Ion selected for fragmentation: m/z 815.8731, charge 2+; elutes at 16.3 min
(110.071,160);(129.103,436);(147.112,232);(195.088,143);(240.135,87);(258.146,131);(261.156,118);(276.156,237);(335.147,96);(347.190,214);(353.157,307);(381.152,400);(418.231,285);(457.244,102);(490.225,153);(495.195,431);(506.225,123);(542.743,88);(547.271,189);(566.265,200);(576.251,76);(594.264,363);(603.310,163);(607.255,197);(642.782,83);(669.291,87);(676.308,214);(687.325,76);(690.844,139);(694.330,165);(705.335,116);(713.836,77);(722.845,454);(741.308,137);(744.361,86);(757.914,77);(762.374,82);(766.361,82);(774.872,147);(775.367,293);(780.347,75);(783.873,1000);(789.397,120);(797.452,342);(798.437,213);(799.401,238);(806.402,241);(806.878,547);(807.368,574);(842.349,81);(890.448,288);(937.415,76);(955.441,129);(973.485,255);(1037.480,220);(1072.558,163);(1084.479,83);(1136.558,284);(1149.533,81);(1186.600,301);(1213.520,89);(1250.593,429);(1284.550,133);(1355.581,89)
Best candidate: ADGHNVM(ox)TIEEAAEK [secure]
Elemental formula: C66H107N19O27S
Theoretical neutral mass: 1629.7305 Da
Error: +0.7 ppm
Explained intensity: 78%
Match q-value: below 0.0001
From protein: Ketol-acid reductoisomerase (NADP(+)) (ilvC, Q6LZH4)
Measured neutral mass: 1629.732 Da
Order not shown by the fragments: none
Assigned peaks: 110.071 imm(H), 129.103 y1-H2O, 147.112 y1, 195.088 GH internal, 258.146 y2-H2O, 276.156 y2, 347.190 y3, 353.157 a4, 381.152 b4, 418.231 y4, 495.195 b5, 542.743 b10^2+, 547.271 y5, 566.265 a6, 576.251 b6-H2O, 594.264 b6, 607.255 b11^2+, 642.782 b12^2+, 669.291 b13-H2O^2+, 676.308 y6, 690.844 y13-CH4SO^2+, 694.330 y12^2+, 713.836 y13-H2O^2+, 722.845 y13^2+, 741.308 b7, 780.347 y14^2+, 783.873 p-CH4SO^2+, 789.397 y7, 806.878 p-H2O^2+, 807.368 p-NH3^2+, 842.349 b8, 890.448 y8, 937.415 b9-H2O, 955.441 b9, 973.485 y9-CH4SO, 1037.480 y9, 1072.558 y10-CH4SO, 1084.479 b10, 1136.558 y10, 1186.600 y11-CH4SO, 1213.520 b11, 1250.593 y11, 1284.550 b12, 1355.581 b13

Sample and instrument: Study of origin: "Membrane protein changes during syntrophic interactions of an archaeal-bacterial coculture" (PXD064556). Species listed for the study: Nitratidesulfovibrio vulgaris str. Hildenborough and Methanococcus maripaludis S2. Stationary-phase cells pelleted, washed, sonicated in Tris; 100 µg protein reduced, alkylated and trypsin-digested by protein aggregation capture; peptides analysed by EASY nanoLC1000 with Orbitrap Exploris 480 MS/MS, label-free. Sample details: treatment: monoculture; material: whole cells; medium: CCMA medium, anaerobic, 37 °C; time: stationary phase. enzyme=trypsin. The peptide ions were fragmented by HCD; the mass spectrometer was Orbitrap Exploris 480.